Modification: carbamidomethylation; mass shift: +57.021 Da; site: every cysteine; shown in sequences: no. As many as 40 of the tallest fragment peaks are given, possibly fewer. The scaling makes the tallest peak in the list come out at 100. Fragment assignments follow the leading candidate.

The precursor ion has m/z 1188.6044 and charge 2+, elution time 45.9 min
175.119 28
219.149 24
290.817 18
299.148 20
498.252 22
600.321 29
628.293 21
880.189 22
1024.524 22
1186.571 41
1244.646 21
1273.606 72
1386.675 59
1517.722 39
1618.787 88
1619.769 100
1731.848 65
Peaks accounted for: 175.119 (y1 +R); 1186.571 (y9); 1273.606 (y10 +S); 1386.675 (y11 +L); 1517.722 (y12 +M); 1618.787 (y13 +T); 1731.848 (y14 +L); 628.293 (y10-H2O²⁺); 219.149 (a2)
Candidates, best first:
* FVGNNLLTMLSYSNEEYILR (prob. 90%)
Modifications: none | Molecular formula: C107H166N26O33S | Error: +4.7 ppm | Share of listed intensity explained: 63% | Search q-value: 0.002 | Observed mass: 2375.194 Da | Residues the ladder does not order: F1-L6, Y12-L19

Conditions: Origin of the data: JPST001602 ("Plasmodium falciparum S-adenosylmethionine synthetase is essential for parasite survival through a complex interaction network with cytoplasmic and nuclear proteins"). The sample: organism: Plasmodium falciparum; strain: NF54; extract: streptavidin pull-down of biotinylated proteins; method: nanoLC-MS/MS Orbitrap Exploris 480 DDA positive mode. Protein digestion was performed with trypsin. Peptide fragmentation: HCD.